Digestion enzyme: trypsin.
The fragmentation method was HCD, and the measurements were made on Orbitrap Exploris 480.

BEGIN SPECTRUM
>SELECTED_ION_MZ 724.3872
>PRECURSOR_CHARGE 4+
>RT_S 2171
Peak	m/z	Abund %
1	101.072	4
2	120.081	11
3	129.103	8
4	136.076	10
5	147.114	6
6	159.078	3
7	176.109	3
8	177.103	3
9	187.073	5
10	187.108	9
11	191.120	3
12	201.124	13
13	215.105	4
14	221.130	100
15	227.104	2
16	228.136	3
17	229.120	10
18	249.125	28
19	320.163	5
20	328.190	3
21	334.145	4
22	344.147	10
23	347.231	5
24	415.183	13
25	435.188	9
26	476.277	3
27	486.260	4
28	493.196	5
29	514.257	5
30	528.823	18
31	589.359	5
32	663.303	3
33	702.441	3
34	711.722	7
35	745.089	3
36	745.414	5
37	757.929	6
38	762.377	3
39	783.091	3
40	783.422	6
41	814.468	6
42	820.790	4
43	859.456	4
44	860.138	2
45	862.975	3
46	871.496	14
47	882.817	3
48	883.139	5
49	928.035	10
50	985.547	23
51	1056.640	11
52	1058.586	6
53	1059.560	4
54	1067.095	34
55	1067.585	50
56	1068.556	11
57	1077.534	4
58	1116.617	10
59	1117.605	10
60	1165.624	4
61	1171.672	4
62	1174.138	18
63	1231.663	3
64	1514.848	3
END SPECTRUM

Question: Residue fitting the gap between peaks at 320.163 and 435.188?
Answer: gap=115.025; residue=aspartate (D); residue mass=115.027

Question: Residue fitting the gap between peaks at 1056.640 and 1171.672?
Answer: The distance between the peaks is 115.032, which fits the residue mass of aspartate (D), 115.027.

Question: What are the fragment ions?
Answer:
| m/z | ion |
|---|---|
| 120.081 | F immonium |
| 129.103 | y1-H2O |
| 136.076 | Y immonium |
| 147.114 | y1 |
| 159.078 | AD-CO internal |
| 187.073 | AD internal |
| 187.108 | DV-CO internal |
| 201.124 | TV internal |
| 215.105 | DV internal |
| 221.130 | a2 |
| 227.104 | PE internal |
| 228.136 | IN internal |
| 229.120 | DI internal |
| 249.125 | b2 |
| 320.163 | b3 |
| 328.190 | IDV internal |
| 334.145 | FAD internal |
| 344.147 | DID internal |
| 347.231 | y3 |
| 415.183 | ADID internal |
| 435.188 | b4 |
| 476.277 | y4 |
| 493.196 | DVYD internal |
| 528.823 | y9(2+) |
| 589.359 | y5 |
| 663.303 | b6 |
| 702.441 | y6 |
| 711.722 | y18(3+) |
| 757.929 | y13(2+) |
| 762.377 | b7 |
| 783.091 | y20(3+) |
| 783.422 | y20(3+) iso1 |
| 814.468 | y14(2+) |
| 820.790 | y21(3+) |
| 862.975 | y15-NH3(2+) |
| 871.496 | y15(2+) |
| 882.817 | y23(3+) |
| 928.035 | y16(2+) |
| 985.547 | y17(2+) |
| 1056.640 | y9 |
| 1058.586 | y18-NH3(2+) |
| 1067.095 | y18(2+) |
| 1116.617 | y19(2+) |
| 1165.624 | y20-NH3(2+) |
| 1171.672 | y10 |
| 1174.138 | y20(2+) |
| 1514.848 | y13 |

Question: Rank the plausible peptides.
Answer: TFADIDVYDINLNTKDPEKIIETVK
Conf.: near certain
Also possible: none

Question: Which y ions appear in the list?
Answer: y1, y3, y4, y5, y6, y9, y10, y13, y14, y15, y16, y17, y18, y19, y20, y21 and y23.